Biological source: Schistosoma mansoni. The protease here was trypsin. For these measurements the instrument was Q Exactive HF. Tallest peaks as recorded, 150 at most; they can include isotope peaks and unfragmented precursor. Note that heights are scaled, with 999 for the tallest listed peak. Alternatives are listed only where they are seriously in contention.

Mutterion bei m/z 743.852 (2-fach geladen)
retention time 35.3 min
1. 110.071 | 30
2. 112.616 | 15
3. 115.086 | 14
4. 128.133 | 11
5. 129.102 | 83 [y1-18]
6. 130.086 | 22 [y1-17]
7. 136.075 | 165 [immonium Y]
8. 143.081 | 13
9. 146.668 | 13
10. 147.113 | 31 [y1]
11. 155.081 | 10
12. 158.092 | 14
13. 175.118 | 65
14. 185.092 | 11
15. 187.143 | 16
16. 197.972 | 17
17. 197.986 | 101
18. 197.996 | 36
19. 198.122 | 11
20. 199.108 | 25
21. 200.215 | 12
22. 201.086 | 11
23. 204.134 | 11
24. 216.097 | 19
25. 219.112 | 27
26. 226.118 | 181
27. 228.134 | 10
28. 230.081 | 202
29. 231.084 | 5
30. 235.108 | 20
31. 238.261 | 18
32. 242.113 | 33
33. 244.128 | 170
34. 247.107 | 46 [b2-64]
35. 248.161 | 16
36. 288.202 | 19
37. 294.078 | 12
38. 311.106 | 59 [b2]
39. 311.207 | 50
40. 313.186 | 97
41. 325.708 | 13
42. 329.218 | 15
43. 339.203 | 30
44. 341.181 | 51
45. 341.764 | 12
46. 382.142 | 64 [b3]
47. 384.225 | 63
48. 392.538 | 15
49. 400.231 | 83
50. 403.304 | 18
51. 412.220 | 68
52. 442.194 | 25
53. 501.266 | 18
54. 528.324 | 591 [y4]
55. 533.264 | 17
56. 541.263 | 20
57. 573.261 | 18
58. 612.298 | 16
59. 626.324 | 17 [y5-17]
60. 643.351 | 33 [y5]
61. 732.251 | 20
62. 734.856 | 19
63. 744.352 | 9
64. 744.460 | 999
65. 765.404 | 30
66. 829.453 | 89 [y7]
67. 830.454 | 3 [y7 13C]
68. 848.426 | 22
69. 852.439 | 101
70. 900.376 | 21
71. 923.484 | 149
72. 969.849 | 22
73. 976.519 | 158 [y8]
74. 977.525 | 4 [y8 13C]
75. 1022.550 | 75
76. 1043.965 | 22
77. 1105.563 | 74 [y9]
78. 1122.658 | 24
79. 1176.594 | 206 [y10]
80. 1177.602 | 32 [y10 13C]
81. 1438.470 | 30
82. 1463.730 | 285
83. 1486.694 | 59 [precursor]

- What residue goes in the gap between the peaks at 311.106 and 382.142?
  The spacing of 71.036 matches alanine (A), whose residue mass is 71.037.

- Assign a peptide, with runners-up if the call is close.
  YM(ox)AEFSVDPQRK
Confidence in the match: near certain, 99%

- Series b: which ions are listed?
  b2 and b3.

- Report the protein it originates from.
  14-3-3 epsilon (Q9U491), residues 131 to 142.